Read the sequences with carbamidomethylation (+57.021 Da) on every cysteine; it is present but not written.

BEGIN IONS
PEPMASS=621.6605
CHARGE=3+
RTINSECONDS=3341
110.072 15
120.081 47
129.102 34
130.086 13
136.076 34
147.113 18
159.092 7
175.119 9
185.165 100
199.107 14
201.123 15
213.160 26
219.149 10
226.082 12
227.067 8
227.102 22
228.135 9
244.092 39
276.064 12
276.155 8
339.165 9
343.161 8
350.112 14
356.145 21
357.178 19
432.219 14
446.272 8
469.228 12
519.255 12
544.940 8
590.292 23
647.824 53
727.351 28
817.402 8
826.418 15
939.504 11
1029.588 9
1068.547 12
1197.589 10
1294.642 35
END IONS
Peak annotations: y1 +K at 147.113, y2 +E at 276.155, y4 +GW at 519.255, y5 +A at 590.292, y6 +H at 727.351, y7 +V at 826.418, y8 +L at 939.504, y9 +E at 1068.547, y10 +E at 1197.589, y11 +P at 1294.642, y11++ at 647.824, b2 +LV at 213.160, y1-H2O at 129.102, y1-NH3 at 130.086, y14-NH3++ at 817.402, a2 at 185.165, int(PE-CO) at 199.107, int(PE) at 227.102, int(VQ) at 228.135, int(QD) at 244.092, int(VQD) at 343.161, int(PEE) at 356.145, int(QDL) at 357.178, int(LPEE) at 469.228, immonium H at 110.072, immonium W at 159.092
Best hit: LVQDLPEELVHAGWEK
Estimated confidence: almost certain, 99%
Theoretical neutral mass: 1861.9574 Da; Share of listed intensity explained: 73%; Protein: mRNA (2'-O-methyladenosine-N(6)-)-methyltransferase (PCIF1, Q9H4Z3); Species: Homo sapiens; Measured neutral mass: 1861.960 Da

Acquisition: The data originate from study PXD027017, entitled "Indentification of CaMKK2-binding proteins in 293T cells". Sampled organism(s): Homo sapiens. Conditions of this sample: strain: HEK293T; material: cells; genotype: overexpression of Flag-CaMKK2; treatment: pull-down with bait Flag-CaMKK2; extract: anti-Flag immunoprecipitate. Enzymatic digestion was performed using trypsin. The instrument was Q Exactive, and the fragmentation method was HCD.